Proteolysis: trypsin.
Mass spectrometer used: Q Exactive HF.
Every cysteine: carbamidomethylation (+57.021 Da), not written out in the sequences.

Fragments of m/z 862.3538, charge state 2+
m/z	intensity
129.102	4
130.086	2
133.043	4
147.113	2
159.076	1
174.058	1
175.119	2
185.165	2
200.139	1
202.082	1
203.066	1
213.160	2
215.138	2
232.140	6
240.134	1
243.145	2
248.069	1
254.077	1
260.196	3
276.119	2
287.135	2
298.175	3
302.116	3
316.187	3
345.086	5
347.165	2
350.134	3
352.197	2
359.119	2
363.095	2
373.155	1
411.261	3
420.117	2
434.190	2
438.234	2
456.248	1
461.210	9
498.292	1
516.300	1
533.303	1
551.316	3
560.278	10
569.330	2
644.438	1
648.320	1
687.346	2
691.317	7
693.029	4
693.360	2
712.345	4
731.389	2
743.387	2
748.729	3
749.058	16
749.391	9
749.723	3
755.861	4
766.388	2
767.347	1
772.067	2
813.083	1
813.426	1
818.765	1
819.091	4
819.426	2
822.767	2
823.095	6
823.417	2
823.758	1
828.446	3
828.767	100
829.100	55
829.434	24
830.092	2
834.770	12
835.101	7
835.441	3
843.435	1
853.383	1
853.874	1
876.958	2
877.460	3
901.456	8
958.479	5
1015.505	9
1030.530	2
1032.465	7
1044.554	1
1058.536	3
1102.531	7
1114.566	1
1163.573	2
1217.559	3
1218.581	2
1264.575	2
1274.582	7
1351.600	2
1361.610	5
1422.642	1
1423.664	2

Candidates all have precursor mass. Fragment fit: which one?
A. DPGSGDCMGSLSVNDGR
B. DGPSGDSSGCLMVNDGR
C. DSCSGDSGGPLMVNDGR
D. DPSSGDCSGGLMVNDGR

C - DSCSGDSGGPLMVNDGR. Tally of matched b and y ions: 5 for A, 6 for B, 15 for C and 6 for D.

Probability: 99%
Interpreted peaks: y(1) at 175.119, y(2) at 232.140, y(3) at 347.165, y(4) at 461.210, y(5) at 560.278, y(6) at 691.317, y(8) at 901.456, y(9) at 958.479, y(10) at 1015.505, y(11) at 1102.531, y(12) at 1217.559, y(13) at 1274.582, y(14) at 1361.610, b(2) at 203.066, b(3) at 363.095, b(3)-H2O at 345.086, C(cam) immonium at 133.043